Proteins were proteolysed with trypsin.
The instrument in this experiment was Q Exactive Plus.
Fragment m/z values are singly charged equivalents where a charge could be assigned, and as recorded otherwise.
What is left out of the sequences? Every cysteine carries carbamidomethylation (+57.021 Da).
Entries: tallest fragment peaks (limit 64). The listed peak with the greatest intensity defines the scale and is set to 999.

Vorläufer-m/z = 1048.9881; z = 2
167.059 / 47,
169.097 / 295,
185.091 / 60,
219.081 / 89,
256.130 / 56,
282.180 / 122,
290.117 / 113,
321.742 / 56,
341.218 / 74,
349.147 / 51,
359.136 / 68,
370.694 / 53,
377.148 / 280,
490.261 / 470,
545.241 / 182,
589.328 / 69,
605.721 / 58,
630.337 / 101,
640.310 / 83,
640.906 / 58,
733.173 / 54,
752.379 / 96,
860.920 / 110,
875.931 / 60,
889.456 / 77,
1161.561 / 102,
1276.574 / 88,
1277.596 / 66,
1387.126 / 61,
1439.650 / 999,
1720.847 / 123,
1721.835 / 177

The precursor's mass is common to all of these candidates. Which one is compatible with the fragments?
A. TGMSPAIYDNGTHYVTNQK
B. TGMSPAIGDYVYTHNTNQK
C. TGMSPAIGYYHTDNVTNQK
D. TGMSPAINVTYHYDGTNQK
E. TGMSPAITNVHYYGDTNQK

A, namely TGMSPAIYDNGTHYVTNQK.

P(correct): 99%
Interpreted peaks: 169.10 -> internal PA | 185.09 -> internal SP | 219.08 -> internal MS | 256.13 -> internal SPA | 282.18 -> internal PAI | 290.12 -> b(3) | 359.14 -> b(4)-H2O | 377.15 -> b(4) | 490.26 -> y(4) | 545.24 -> b(6) | 589.33 -> y(5) | 640.31 -> b(7)-H2O | 752.38 -> y(6) | 860.92 -> y(15)²⁺ | 889.46 -> y(7) | 1161.56 -> y(10) | 1276.57 -> y(11) | 1439.65 -> y(12) | 1720.85 -> y(15)